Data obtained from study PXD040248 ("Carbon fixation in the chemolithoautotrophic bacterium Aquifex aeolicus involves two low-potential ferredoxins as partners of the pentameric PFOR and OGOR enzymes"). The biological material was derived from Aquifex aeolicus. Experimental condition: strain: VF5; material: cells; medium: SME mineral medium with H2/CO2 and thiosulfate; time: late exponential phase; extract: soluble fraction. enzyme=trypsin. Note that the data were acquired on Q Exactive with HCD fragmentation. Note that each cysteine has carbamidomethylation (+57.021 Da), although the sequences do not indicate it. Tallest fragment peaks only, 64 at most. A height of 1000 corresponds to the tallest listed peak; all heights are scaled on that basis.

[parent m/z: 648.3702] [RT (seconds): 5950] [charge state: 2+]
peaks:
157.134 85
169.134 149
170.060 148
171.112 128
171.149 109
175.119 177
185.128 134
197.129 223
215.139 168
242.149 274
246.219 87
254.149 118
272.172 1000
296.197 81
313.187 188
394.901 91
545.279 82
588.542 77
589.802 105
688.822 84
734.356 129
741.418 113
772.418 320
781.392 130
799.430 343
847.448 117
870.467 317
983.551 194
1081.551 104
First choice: VAAAIAGEIIDPR
Est. probability: 0.99
Other candidates: none
Mods: none; Molecular formula: C57H98N16O18; Calculated mass: 1294.7245 Da; Bonds covered: 7 of 12; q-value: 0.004; Organism: Aquifex aeolicus; Observed mass: 1294.726 Da
Interpreted peaks: 272.172: y2 | 799.430: y7 | 870.467: y8 | 242.149: b3 | 983.551: y9 | 313.187: b4 | 175.119: y1 | 185.128: AI internal | 171.112: b2 | 157.134: AI-CO internal